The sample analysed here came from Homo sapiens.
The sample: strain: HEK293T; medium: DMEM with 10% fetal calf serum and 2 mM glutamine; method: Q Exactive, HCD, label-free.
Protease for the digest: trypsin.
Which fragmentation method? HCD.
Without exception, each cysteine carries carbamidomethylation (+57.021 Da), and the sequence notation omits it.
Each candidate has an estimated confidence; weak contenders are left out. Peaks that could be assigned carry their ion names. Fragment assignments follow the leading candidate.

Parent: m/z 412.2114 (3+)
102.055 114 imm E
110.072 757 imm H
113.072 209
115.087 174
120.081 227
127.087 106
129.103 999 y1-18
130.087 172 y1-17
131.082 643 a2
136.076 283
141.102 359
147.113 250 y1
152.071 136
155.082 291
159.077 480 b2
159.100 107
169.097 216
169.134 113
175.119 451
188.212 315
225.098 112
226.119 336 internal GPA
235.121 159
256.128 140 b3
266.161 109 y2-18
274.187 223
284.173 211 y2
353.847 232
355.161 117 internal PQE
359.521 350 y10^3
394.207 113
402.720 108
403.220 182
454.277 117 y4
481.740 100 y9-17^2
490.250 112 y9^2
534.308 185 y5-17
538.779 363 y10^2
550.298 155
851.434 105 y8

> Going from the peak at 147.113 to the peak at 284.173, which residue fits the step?
Gap 137.060: histidine (H), residue mass 137.059.

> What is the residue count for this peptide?
Its length is 12 residues.

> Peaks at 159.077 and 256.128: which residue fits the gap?
The two peaks differ by 97.051; this matches proline (P), residue mass 97.053.

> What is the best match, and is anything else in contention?
  ASPQENGPAVHK (almost certain)